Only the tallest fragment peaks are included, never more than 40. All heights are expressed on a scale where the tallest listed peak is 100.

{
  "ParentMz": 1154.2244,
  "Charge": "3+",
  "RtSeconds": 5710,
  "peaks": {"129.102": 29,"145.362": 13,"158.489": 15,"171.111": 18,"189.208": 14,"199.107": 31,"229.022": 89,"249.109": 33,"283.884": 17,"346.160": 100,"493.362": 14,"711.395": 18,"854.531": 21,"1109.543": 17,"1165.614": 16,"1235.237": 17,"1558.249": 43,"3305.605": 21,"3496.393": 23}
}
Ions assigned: y2 +TE = 249.109, y3 +P = 346.160, b8 = 854.531, b13²⁺ = 711.395, b27²⁺ = 1558.249
First choice: KLIALSIDSVEDHLAWSKDINAYNC(cam)EEPTE
Confidence: tentative
Observed mass: 3459.651 Da

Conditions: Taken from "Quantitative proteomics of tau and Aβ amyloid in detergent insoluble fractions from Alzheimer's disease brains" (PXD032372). The sample derives from Homo sapiens. Sample conditions: material: frontal cortex; clinical group: Alzheimer's disease. The sample was digested using Lys-N. The mass spectrometer used was Orbitrap Eclipse, with HCD as the fragmentation method.